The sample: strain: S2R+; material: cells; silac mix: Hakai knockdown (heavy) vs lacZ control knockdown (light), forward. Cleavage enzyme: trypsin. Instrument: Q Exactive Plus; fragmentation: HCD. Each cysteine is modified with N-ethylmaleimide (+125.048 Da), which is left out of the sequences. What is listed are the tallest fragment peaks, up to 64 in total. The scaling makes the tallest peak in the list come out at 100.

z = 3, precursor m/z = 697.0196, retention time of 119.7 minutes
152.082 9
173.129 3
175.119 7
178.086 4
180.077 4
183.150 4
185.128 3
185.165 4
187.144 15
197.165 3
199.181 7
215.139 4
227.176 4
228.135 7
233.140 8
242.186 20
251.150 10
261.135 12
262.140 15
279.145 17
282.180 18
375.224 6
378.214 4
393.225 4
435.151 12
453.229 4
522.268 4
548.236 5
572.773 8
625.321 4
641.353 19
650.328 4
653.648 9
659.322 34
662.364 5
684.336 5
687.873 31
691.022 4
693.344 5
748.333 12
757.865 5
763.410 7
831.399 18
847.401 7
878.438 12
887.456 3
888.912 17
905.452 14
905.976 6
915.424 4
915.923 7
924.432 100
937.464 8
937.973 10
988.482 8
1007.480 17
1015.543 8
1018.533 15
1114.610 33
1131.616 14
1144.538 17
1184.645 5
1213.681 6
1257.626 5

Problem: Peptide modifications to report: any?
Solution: Yes, it carries deamidation on Q14.

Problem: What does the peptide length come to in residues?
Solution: Residue count: 17.

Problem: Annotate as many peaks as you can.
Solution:
ion	m/z
y1 +R	175.119
y3 +AF	393.225
y4 +Q[Deamidated]	522.268
y5 +Q	650.328
y6 +L	763.410
y7 +D	878.438
y8 +E	1007.480
y9 +H	1144.538
y9 2+	572.773
y10 +L	1257.626
y11 2+ +Q	693.344
y12 2+ +E	757.865
y13 2+ +F	831.399
y14 2+ +D	888.912
y15 2+ +A	924.432
y16 2+ +K	988.482
y16 3+	659.322
b2 +IK	242.186
y11-H2O 2+	684.336
y15-H2O 2+	915.424
y15-NH3 2+	915.923

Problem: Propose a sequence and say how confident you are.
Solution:
* IKADFEQLHEDLQQ[Deamidated]AFR | probable
* IKADFEQLHEDLQ[Deamidated]QAFR | unlikely